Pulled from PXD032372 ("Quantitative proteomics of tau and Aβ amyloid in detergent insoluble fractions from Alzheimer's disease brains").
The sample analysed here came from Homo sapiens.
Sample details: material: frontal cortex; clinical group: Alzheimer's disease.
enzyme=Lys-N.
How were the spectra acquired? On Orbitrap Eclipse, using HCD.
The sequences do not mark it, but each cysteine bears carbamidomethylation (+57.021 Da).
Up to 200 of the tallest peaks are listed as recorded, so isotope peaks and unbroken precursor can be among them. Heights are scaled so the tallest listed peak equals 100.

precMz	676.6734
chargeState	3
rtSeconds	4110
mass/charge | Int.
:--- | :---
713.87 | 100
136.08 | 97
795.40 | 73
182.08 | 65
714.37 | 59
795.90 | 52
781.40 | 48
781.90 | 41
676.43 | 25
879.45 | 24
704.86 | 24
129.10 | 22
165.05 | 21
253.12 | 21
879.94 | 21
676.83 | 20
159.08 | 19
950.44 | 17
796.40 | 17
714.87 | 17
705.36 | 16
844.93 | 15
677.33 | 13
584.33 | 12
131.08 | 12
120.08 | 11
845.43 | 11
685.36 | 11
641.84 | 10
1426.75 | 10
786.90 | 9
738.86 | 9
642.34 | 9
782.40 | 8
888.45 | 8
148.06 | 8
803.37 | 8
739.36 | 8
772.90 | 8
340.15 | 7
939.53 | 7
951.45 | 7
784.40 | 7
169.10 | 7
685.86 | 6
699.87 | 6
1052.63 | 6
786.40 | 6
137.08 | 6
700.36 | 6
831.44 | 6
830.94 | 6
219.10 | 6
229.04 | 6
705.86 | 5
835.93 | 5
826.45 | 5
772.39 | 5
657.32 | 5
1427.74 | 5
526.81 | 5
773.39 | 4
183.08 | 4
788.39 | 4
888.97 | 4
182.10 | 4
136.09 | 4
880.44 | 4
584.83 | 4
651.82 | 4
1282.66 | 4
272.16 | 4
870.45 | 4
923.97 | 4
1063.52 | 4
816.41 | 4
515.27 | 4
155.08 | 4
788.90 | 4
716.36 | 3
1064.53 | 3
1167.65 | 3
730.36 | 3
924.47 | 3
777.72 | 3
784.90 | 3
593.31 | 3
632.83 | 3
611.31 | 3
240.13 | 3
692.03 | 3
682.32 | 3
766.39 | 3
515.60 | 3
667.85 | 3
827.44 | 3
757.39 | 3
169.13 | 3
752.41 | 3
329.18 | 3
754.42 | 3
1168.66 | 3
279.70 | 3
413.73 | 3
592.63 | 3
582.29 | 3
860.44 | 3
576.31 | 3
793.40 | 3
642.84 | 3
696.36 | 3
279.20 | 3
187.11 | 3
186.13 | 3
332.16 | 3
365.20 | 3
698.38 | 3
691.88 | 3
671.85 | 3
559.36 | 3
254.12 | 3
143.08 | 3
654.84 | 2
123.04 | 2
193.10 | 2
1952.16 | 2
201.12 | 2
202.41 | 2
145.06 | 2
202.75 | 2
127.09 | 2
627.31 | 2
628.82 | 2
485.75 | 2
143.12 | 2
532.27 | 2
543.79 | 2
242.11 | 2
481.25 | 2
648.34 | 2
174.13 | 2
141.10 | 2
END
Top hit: KGIAGRQDILDDSGYVSAY
Reliability: firm, 99%
PTMs: none
Formula: C88H138N24O31
Monoisotopic mass: 2026.9960 Da
Error: +1.2 ppm
Intensity explained: 60%
Bond coverage: 13 of 18
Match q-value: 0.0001
Source protein: Tubulin polymerization-promoting protein family member 3 (TPPP3, Q9BW30)
Location: 146-164
Taxon: Homo sapiens
Neutral mass: 2026.998 Da
Stretches of unproven order: I3-D8
Peaks accounted for: internal SA-CO at 131.08, immonium Y at 136.08, immonium Y isotope at 137.08, b3-H2O++ at 141.10, internal SG at 145.06, internal SA at 159.08, b2-NH3 at 169.10, y1 at 182.08, y1 isotope at 183.08, b2 at 186.13, internal VS at 187.11, y2 at 253.12, y2 isotope at 254.12, y3 at 340.15, b8++ at 413.73, b10++ at 526.81, b11++ at 584.33, b11++ isotope at 584.83, b12-H2O++ at 632.83, b12++ at 641.84, b12++ isotope at 642.34, b12++ 2nd isotope at 642.84, b13++ at 685.36, b13++ isotope at 685.86, b14-H2O++ at 704.86, b14-H2O++ isotope at 705.36, b14++ at 713.87, b14++ isotope at 714.37, b14++ 2nd isotope at 714.87, b15-H2O++ at 786.40, b15-NH3++ at 786.90, b15++ at 795.40, b15++ isotope at 795.90, b15++ 2nd isotope at 796.40, b8 at 826.45, b16-H2O++ at 835.93, b16++ at 844.93, b16++ isotope at 845.43, b17-H2O++ at 879.45, b17++ at 888.45, b18++ at 923.97, b18++ isotope at 924.47, b9 at 939.53, y18++ at 950.44, b10 at 1052.63, b11 at 1167.65, b12 at 1282.66, b14 at 1426.75, b14 isotope at 1427.74